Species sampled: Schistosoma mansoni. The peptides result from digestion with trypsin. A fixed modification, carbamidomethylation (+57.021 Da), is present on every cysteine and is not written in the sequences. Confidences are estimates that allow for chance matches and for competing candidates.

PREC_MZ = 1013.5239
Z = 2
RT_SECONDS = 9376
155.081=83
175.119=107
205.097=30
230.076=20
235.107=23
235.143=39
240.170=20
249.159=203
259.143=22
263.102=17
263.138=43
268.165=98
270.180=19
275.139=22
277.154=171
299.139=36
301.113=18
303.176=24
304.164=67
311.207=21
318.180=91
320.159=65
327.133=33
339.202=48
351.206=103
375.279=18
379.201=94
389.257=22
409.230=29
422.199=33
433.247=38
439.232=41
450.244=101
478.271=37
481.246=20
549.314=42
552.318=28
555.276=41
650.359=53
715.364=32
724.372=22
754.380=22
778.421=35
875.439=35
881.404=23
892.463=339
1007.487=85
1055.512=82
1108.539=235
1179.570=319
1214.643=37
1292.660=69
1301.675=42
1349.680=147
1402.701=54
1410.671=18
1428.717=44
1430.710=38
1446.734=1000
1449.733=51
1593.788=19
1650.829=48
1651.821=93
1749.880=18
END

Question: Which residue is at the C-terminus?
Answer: Arginine [R].

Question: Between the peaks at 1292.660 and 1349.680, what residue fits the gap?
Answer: Gap of 57.020 observed, consistent with residue mass 57.021 for glycine (G).

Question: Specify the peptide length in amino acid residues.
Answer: Number of residues: 18.

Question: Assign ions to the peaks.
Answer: 175.119 y1, 303.176 y2, 450.244 y3, 549.314 y4, 650.359 y5, 778.421 y6, 892.463 y7, 1007.487 y8, 1108.539 y9, 1179.570 y10, 1292.660 y11, 1349.680 y12, 1446.734 y13, 1593.788 y14, 1650.829 y15, 1749.880 y16, 875.439 y16^2, 277.154 b2, 433.247 b4, 1428.717 y13-18, 715.364 y13-17^2, 259.143 b2-18, 249.159 a2, 155.081 PG internal, 205.097 GF internal, 230.076 DN internal, 235.143 YV-28 internal, 263.138 YV internal, 268.165 PGL internal, 304.164 VGF internal, 320.159 YVG internal, 339.202 PGLA internal, 555.276 PGLATD internal, 1651.821 y15 iso1

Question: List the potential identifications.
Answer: LYVGFPGLATDNQTVFQR (99%)